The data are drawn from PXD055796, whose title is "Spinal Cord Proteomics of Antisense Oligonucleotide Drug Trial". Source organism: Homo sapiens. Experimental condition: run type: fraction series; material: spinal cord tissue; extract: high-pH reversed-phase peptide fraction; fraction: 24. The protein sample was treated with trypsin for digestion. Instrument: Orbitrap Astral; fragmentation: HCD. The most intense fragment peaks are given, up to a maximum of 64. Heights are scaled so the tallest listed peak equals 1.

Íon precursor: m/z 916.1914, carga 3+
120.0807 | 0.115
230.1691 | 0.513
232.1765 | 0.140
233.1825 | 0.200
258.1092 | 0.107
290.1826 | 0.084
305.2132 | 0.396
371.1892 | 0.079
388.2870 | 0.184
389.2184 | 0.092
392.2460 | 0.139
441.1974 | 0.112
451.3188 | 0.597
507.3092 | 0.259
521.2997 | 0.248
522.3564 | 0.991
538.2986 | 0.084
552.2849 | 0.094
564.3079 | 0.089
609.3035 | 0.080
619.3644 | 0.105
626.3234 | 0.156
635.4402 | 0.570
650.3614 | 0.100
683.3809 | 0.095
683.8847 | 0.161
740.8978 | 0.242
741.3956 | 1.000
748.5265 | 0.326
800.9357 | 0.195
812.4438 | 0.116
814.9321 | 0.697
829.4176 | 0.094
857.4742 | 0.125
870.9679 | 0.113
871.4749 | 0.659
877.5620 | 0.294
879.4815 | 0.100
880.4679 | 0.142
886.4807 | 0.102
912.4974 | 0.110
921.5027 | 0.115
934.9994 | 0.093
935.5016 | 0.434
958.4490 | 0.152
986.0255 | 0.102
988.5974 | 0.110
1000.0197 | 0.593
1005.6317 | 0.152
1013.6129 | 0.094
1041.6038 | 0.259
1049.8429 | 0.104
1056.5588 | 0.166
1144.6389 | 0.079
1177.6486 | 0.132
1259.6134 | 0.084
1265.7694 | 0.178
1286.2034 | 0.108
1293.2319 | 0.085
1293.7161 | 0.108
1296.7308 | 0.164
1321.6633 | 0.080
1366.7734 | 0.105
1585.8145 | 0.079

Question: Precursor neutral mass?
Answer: 2745.552 Da, where the mass equals 3 times (m/z − 1.00728).

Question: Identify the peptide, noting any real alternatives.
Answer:
1. (+304.21)-SC(+57.02)GK(+304.21)PVEDFIQELLAK(+304.21): very strong

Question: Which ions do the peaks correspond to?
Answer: 451.3188 -> y1 +K(+304.21), 522.3564 -> y2 +A, 635.4402 -> y3 +L, 748.5265 -> y4 +L, 877.5620 -> y5 +E, 1005.6317 -> y6 +Q, 1265.7694 -> y8 +FI, 392.2460 -> b1 +(+304.21)-S, 552.2849 -> b2 +C(+57.02), 609.3035 -> b3 +G, 1041.6038 -> b4 +K(+304.21), 521.2997 -> b4 2+, 619.3644 -> b6 2+ +PV, 1366.7734 -> b7 +E, 683.8847 -> b7 2+, 741.3956 -> b8 2+ +D, 814.9321 -> b9 2+ +F, 871.4749 -> b10 2+ +I, 935.5016 -> b11 2+ +Q, 1000.0197 -> b12 2+ +E, 1056.5588 -> b13 2+ +L, 988.5974 -> y6-NH3, 258.1092 -> QE internal, 371.1892 -> IQE internal, 389.2184 -> FIQ internal, 441.1974 -> PVED internal, 650.3614 -> C(+57.02)GK(+304.21) internal, 120.0807 -> immonium F, 305.2132 -> cleaved tag

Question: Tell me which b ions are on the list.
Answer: b1, b2, b3, b4, b6, b7, b8, b9, b10, b11, b12 and b13.

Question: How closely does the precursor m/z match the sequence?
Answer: The calculated m/z is 916.1925, so the error is -1.2 ppm.